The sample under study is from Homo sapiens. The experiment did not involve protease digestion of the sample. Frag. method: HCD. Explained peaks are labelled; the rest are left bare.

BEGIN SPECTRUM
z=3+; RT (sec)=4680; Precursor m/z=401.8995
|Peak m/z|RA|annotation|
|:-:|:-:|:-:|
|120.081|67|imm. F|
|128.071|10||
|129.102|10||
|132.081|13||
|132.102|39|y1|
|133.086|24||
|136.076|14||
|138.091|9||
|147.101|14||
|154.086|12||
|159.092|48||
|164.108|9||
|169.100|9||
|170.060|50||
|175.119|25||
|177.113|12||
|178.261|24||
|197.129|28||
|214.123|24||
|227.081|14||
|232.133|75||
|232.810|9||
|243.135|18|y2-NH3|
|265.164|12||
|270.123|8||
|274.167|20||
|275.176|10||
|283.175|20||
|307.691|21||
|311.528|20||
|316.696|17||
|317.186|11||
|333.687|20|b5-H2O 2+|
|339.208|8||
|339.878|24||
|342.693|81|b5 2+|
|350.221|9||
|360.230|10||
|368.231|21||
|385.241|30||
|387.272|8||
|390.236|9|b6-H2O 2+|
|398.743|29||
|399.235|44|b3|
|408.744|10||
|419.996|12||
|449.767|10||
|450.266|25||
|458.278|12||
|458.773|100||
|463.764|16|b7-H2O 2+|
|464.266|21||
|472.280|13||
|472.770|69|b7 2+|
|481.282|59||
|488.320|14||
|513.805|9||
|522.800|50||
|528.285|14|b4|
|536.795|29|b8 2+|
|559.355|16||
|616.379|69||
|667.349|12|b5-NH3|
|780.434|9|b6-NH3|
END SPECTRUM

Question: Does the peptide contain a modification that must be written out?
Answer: No, nothing to report.

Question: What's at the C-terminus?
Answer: The residue is leucine or isoleucine (L/I).

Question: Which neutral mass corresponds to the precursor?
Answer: Neutral mass: 1202.677 Da; formula: (m/z − 1.00728) × 3.

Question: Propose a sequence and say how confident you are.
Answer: ERLERIFQL (high, 98%)

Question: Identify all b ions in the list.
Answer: b3, b4, b5, b7 and b8.

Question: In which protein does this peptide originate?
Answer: Helicase SRCAP (SRCAP, Q6ZRS2), residues 1899 to 1907.